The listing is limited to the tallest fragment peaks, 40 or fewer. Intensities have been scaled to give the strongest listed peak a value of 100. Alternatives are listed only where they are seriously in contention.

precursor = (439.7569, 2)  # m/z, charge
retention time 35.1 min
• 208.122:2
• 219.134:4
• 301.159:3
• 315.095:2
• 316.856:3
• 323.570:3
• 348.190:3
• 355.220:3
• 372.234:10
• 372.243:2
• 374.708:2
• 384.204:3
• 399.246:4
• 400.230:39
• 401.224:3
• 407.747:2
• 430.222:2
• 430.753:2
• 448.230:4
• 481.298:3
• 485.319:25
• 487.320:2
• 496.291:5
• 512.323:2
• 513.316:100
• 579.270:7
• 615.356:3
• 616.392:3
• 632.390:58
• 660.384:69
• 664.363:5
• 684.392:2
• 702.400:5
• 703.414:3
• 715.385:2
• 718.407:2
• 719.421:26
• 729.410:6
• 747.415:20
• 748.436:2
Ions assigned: b5 = 513.316; b6 = 660.384; a6 = 632.390; b4 = 400.230; a7 = 719.421; a5 = 485.319; b7 = 747.415; a4 = 372.234; b7-18 = 729.410; b5-17 = 496.291; y2 = 219.134; b3 = 301.159; y3-18 = 348.190; precursor-18(2+) = 430.753
Top hit: RGSVLFSL 0.98
Modifications: none; Molecular formula: C40H67N11O11; Calculated mass: 877.5022 Da; Precursor error: -3.3 ppm; Cleavages seen: 5 of 7; From protein: Synaptotagmin-like protein 1 (Sytl1, Q99N80); Order not shown by the fragments: R1-S3

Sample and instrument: Sample from Mus musculus. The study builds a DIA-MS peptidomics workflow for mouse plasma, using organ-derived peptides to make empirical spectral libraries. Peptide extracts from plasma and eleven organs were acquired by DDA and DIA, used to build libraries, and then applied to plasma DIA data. Experimental condition: material: plasma; extract: endogenous peptide extract. Note that the peptides were measured with no protease digestion. Data were collected on timsTOF HT.